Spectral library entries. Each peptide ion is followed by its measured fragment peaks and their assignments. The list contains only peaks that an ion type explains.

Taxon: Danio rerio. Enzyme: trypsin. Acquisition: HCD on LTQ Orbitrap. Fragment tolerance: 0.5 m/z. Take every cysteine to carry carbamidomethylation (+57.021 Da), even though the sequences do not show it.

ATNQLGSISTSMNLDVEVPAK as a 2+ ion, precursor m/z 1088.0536
315.2|1.00 [y3],
1390.7|0.97 [y13],
1391.7|0.60 [y13 M+1],
767.3|0.44 [b8-H2O],
787.1|0.34 [y15-H2O++],
415.2|0.32 [b4],
1647.9|0.30 [y16],
984.5|0.30 [y9],
642.3|0.25 [y6],
528.2|0.25 [b5],
1648.8|0.21 [y16 M+1],
414.3|0.19 [y4],
1202.7|0.19 [y11],
1303.7|0.18 [y12],
1503.8|0.16 [y14],
129.2|0.15 [y1-H2O],
1285.7|0.14 [y12-H2O],
1632.8|0.08 [b16]
Match confidence: almost certain

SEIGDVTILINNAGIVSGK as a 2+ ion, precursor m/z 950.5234
1085.6|1.00 [y11],
859.4|0.78 [y9],
1299.7|0.74 [y13],
972.6|0.73 [y10],
217.0|0.62 [b2],
390.2|0.57 [y4],
860.4|0.48 [y9 M+1],
601.2|0.41 [b6],
684.3|0.37 [b7-H2O],
973.5|0.35 [y10 M+1],
583.2|0.33 [b6-H2O],
291.2|0.28 [y3],
503.2|0.27 [y5],
486.3|0.27 [y5-NH3],
1198.7|0.27 [y12],
330.2|0.26 [b3],
502.3|0.24 [b5],
631.4|0.21 [y7],
745.4|0.20 [y8],
702.4|0.20 [b7],
685.4|0.19 [b7-H2O M+1],
1570.8|0.19 [y16],
147.1|0.14 [y1],
1398.9|0.14 [y14],
1571.8|0.08 [y16 M+1]
Match confidence: almost certain

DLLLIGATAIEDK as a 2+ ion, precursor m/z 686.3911
804.4|1.00 [y8],
342.2|0.85 [b3],
917.5|0.81 [y9],
229.1|0.64 [b2],
486.3|0.55 [y4-H2O],
805.4|0.45 [y8 M+1],
455.3|0.40 [b4],
1030.5|0.39 [y10],
201.1|0.33 [a2],
918.4|0.27 [y9 M+1],
676.3|0.24 [y6],
747.4|0.24 [y7],
147.0|0.18 [y1],
568.4|0.17 [b5],
504.1|0.15 [y4],
668.5|0.15 [a7],
1031.5|0.14 [y10 M+1],
129.3|0.11 [y1-H2O],
1143.7|0.09 [y11],
1012.5|0.07 [y10-H2O],
1125.6|0.04 [y11-H2O],
1225.7|0.03 [b12]
Match confidence: almost certain

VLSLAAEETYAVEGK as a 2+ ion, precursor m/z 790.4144
1096.5|1.00 [y10],
1167.6|0.64 [y11],
1097.5|0.55 [y10 M+1],
213.3|0.54 [b2],
1168.5|0.53 [y11 M+1],
185.2|0.52 [a2],
1367.6|0.49 [y13],
204.2|0.44 [y2],
1368.5|0.39 [y13 M+1],
1025.6|0.38 [y9],
300.2|0.37 [b3],
282.2|0.35 [b3-H2O],
136.1|0.34 [imm(Y)],
896.4|0.34 [y8],
767.4|0.29 [y7],
147.2|0.29 [y1],
432.3|0.27 [y4],
395.3|0.27 [b4-H2O],
666.4|0.26 [y6],
1026.6|0.23 [y9 M+1],
897.3|0.23 [y8 M+1],
555.5|0.22 [b6],
484.3|0.16 [b5],
1480.9|0.04 [y14],
1462.8|0.03 [y14-H2O]
Match confidence: almost certain